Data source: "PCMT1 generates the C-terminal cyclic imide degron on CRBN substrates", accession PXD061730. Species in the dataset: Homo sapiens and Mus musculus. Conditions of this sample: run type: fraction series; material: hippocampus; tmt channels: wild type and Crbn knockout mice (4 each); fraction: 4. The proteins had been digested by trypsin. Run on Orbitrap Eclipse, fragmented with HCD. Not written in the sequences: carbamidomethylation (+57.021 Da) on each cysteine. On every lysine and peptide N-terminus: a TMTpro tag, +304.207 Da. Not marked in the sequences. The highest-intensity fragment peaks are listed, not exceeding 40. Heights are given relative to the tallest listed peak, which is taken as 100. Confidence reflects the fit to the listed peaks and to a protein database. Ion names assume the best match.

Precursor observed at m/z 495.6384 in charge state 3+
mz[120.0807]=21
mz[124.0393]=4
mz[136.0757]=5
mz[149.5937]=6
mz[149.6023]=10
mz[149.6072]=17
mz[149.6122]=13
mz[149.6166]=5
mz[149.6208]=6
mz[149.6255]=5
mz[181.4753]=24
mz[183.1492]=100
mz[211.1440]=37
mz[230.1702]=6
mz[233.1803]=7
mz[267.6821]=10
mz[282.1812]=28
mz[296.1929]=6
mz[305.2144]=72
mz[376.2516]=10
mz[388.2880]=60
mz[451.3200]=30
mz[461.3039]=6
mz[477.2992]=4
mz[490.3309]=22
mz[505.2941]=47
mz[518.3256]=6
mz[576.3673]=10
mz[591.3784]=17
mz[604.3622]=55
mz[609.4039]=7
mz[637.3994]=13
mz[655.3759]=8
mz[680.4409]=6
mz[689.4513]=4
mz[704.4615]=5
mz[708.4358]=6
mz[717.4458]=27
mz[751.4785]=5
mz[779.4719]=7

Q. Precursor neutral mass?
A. (m/z − 1.00728) × 3 = 1483.893 Da.

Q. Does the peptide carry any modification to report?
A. Yes, this peptide carries oxidation on M7.

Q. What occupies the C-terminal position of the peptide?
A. The residue is lysine (K).

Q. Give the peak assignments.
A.
451.3200 → y1
655.3759 → y3
376.2516 → b1
505.2941 → b2
604.3622 → b3
717.4458 → b4
591.3784 → y3-CH4SO
704.4615 → y4-CH4SO
477.2992 → a2
576.3673 → a3
689.4513 → a4
305.2144 → tag ion

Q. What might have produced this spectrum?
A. AEVLLGM(+15.99)K (0.99)